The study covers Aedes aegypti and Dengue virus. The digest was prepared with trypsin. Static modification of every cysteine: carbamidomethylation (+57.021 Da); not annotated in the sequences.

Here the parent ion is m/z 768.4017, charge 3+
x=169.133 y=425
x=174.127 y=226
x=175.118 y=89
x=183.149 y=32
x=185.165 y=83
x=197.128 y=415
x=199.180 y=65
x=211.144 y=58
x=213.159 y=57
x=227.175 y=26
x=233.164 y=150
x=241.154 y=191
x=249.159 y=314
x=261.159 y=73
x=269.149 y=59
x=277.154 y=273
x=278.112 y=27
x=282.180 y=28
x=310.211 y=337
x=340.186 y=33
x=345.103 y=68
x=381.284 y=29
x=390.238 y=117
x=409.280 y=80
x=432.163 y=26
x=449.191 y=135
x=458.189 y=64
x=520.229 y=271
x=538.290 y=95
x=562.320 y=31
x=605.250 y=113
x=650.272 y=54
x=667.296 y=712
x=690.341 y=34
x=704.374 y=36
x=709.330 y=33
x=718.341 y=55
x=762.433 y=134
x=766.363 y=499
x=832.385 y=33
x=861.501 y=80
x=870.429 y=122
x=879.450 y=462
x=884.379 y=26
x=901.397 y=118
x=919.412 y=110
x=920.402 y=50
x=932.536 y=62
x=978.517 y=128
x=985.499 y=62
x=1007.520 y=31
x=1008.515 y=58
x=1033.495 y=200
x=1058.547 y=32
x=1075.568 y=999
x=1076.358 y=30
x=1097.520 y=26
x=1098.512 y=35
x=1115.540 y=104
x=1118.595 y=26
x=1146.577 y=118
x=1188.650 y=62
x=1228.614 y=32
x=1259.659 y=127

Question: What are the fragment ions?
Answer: 175.118 (y1); 449.191 (y3); 520.229 (y4); 667.296 (y5); 766.363 (y6); 879.450 (y7); 978.517 (y8); 1075.568 (y9); 538.290 (y9 2+); 1188.650 (y10); 261.159 (b2); 605.250 (b5); 718.341 (b6); 832.385 (b7); 919.412 (b8); 1115.540 (b10); 1228.614 (b11); 432.163 (y3-NH3); 650.272 (y5-NH3); 1058.547 (y9-NH3); 901.397 (b8-H2O); 1097.520 (b10-H2O); 1098.512 (b10-NH3); 233.164 (a2); 690.341 (a6); 169.133 (PV-CO internal); 183.149 (IP-CO internal); 185.165 (VI-CO internal); 197.128 (PV internal); 211.144 (IP internal); 213.159 (VI internal); 310.211 (PVI internal); 345.103 (NDD internal); 409.280 (VIPV internal); 458.189 (INDD internal)

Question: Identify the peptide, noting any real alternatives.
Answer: FINDDINSPVIPVLVFACNR, 99%

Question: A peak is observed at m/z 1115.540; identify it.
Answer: Assignment for m/z 1115.540: b10, i.e. the first 10 residues (FINDDINSPV), charge 1+.

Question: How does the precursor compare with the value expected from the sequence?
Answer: Referenced to the computed m/z of 768.3999, the error is +2.3 ppm.

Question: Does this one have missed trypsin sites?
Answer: Zero.